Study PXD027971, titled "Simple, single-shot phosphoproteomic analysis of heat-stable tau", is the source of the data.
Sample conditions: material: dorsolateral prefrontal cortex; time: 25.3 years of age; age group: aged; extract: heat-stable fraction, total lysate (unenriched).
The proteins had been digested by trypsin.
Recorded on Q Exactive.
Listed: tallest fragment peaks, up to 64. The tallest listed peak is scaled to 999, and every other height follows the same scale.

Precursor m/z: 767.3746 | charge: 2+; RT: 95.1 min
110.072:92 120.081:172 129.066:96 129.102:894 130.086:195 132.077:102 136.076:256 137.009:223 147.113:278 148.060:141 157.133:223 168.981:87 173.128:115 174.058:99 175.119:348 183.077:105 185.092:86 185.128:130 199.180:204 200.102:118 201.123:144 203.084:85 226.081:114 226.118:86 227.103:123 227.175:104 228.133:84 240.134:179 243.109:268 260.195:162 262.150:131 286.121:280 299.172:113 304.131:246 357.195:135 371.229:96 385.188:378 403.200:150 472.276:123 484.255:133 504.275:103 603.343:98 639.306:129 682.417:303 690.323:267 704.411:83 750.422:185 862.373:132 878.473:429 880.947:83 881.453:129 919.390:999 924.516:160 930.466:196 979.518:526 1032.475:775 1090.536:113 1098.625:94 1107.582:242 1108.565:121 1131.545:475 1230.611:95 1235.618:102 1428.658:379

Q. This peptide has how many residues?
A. 15 residues.

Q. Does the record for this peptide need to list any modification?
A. No, none to report.

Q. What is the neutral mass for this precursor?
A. M = (m/z − 1.00728) × 2 = 1532.735 Da.

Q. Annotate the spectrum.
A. y1 175.119; y6 690.323; y8 862.373; y9 919.390; y10 1032.475; y11 1131.545; y12 1230.611; b2 203.084; b3 304.131; b4 403.200; b3-H2O 286.121; b4-H2O 385.188; b5-H2O 484.255; internal-LGG 228.133; internal-ATVV 371.229

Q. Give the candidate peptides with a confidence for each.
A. MATVVLGGDTMGPER
Probability correct: 99%
Next best: nothing close

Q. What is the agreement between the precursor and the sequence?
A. Computed m/z 767.3736, giving +1.3 ppm error.